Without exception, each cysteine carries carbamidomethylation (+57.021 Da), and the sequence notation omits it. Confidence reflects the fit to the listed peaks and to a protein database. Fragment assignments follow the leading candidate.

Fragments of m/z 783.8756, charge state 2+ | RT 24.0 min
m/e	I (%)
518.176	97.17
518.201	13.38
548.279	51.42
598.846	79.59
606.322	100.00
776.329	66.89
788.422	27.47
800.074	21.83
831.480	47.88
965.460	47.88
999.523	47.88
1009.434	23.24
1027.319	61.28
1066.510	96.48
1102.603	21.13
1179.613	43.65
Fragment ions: y5 at 606.322 | y9 at 965.460 | y10 +T at 1066.510 | y11 +L at 1179.613 | b8 at 776.329
Candidate sequences:
1. SANDLTSSNATWATK, 90%
Precursor mass error: +2.9 ppm
Stretches of unproven order: S1-D4, N9-A10, T11-K15

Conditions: Digestion enzyme: trypsin. Instrument of acquisition: Q Exactive.